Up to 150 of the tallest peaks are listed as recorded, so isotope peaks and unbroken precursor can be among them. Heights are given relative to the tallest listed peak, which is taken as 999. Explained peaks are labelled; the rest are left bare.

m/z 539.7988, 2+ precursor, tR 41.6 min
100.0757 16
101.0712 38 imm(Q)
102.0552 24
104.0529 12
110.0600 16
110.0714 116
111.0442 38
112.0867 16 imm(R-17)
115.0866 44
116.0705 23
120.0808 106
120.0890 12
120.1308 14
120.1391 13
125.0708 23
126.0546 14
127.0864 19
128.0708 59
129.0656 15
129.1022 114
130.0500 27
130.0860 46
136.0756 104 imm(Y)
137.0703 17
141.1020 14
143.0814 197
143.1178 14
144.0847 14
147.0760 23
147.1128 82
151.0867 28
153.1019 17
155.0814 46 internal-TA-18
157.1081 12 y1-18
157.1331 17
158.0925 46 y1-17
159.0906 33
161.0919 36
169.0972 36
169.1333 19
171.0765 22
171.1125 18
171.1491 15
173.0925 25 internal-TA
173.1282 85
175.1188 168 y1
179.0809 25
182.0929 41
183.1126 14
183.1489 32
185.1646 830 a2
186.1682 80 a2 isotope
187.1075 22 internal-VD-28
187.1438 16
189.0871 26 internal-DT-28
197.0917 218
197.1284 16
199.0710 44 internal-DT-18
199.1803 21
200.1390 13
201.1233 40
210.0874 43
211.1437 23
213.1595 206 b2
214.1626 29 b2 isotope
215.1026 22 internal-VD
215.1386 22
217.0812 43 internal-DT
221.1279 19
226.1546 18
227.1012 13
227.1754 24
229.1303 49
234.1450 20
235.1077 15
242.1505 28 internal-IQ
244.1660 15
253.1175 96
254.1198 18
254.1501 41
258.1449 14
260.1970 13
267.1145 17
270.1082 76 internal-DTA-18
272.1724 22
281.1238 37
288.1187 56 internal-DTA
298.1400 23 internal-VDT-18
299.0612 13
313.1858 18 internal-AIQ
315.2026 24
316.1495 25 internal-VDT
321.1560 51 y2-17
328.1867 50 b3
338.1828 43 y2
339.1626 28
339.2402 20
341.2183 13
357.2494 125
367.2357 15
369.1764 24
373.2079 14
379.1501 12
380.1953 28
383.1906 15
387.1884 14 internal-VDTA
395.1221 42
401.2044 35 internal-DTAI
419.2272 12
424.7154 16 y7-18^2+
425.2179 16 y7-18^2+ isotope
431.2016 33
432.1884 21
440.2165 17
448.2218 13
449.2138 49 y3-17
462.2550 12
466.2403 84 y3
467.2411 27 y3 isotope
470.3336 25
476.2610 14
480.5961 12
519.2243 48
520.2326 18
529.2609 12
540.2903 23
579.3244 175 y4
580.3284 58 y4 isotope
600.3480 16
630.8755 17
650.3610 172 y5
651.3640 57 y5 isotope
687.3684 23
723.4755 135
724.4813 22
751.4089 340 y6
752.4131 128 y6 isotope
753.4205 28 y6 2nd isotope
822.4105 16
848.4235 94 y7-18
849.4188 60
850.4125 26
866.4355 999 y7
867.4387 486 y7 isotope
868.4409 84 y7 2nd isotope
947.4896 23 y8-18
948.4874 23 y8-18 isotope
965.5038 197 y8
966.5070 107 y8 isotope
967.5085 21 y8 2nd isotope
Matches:
1. IVDTAIQYR (0.99)
Mods: none; Elemental formula: C48H79N13O15; Backbone bonds with an ion: 8 of 8; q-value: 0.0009; Protein's organism: Drosophila melanogaster; Precursor neutral mass: 1077.583 Da

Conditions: The sample was obtained from Drosophila melanogaster. Proteolysis: trypsin. Tandem mass spectra were obtained on Q Exactive by means of HCD fragmentation.